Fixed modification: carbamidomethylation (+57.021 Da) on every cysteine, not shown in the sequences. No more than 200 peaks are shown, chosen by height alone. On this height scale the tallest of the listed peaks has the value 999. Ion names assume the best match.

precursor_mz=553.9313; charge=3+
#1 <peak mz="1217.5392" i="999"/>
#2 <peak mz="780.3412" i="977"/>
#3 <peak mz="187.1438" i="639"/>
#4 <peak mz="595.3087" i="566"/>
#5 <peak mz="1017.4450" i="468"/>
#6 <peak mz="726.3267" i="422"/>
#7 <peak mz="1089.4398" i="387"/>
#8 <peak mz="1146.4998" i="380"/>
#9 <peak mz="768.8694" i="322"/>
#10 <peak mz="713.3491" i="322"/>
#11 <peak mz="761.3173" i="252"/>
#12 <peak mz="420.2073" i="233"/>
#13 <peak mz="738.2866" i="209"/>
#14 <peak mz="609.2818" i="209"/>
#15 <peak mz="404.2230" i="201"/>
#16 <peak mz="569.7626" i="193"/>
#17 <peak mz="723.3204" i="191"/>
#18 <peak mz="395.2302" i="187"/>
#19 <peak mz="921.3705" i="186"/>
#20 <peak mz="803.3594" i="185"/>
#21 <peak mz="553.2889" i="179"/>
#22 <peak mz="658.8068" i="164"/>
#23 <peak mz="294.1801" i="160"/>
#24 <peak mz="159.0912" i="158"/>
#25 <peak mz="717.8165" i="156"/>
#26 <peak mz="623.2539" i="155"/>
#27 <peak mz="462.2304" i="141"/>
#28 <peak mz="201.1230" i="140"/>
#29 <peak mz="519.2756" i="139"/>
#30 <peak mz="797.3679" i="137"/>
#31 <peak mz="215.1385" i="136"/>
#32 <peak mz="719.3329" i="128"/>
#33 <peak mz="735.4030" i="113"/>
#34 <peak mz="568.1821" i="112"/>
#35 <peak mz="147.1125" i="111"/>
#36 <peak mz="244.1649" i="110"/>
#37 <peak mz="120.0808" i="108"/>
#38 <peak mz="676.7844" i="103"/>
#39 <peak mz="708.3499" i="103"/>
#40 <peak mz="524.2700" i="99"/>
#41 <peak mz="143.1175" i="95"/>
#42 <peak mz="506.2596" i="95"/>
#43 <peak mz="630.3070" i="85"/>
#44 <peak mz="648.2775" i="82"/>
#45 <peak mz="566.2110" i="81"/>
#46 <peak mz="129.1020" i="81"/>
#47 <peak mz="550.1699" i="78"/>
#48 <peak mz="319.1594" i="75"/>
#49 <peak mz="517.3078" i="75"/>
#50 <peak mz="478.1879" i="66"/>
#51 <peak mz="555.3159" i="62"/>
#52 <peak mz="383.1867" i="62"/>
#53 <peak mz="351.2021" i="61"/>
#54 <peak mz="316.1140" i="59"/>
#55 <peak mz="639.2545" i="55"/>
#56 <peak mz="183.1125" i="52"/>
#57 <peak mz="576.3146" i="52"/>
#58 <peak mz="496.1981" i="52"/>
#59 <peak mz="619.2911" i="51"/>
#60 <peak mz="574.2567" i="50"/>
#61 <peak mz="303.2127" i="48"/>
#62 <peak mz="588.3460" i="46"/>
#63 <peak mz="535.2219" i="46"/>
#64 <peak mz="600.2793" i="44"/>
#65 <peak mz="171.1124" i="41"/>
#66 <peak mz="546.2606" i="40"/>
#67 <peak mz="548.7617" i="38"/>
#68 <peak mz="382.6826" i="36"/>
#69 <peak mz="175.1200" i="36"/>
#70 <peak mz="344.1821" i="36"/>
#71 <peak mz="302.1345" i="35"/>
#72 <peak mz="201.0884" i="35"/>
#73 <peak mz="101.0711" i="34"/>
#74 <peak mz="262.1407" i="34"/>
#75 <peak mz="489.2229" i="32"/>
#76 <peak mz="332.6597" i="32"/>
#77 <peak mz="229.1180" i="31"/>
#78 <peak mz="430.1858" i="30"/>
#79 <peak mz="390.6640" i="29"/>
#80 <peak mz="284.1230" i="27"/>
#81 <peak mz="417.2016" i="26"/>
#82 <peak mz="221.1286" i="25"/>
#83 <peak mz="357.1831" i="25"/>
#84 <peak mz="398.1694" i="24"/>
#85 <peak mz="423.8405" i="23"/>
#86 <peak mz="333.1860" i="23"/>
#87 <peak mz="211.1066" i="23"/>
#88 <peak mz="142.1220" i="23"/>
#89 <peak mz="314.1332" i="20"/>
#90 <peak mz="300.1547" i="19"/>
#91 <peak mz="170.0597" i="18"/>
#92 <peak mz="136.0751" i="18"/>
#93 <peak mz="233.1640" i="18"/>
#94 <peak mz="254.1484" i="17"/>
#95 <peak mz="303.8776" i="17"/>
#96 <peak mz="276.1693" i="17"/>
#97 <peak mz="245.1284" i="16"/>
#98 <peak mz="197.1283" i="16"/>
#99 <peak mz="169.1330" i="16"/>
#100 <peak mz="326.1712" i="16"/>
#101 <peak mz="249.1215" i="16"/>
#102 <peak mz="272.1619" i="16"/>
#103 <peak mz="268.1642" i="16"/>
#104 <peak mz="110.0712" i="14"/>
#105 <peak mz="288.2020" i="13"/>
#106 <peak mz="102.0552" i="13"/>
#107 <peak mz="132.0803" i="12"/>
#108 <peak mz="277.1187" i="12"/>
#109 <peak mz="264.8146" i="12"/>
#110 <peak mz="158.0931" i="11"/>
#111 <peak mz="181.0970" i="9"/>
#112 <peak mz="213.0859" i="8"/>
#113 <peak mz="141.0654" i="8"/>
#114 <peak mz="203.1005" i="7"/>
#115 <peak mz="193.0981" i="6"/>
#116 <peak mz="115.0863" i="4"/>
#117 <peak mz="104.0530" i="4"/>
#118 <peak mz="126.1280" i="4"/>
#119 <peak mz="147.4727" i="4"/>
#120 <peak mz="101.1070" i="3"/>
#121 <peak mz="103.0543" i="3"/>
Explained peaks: y1 +K = 147.1125; y2 +F = 294.1801; y3 +T = 395.2302; y4 +E = 524.2700; y5 +A = 595.3087; y8 +D(na)VW = 1017.4450; y9 +E = 1146.4998; y10 +A = 1217.5392; y10++ = 609.2818; y11++ +V = 658.8068; y12++ +E = 723.3204; b2 +TL = 215.1385; b3 +E = 344.1821; b7 = 780.3412; y1-H2O = 129.1020; y2-H2O = 276.1693; y4-H2O = 506.2596; y6-NH3++ = 382.6826; y10-H2O++ = 600.2793; b2-H2O = 197.1283; b3-H2O = 326.1712; a2 = 187.1438; int VA-CO = 143.1175; int VA = 171.1124; int AE = 201.0884; int EV-CO = 201.1230; int EV-H2O = 211.1066; int TF-CO = 221.1286; int EV = 229.1180; int TF = 249.1215; int AET-H2O = 284.1230; int EVA = 300.1547; int AET = 302.1345; imm(K) = 101.1070; imm(E) = 102.0552; imm(F) = 120.0808; imm(W) = 159.0912
Possible sequences:
#1 TLEVAEDVWAETFK + a sodium ion in place of a proton (+21.982 Da) (site open) (90%)

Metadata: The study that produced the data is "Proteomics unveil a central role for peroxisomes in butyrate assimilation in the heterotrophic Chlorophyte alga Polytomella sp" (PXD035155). organism=Polytomella sp. SAG 198.80. Digestion protease: trypsin. Recorded on Q Exactive HF.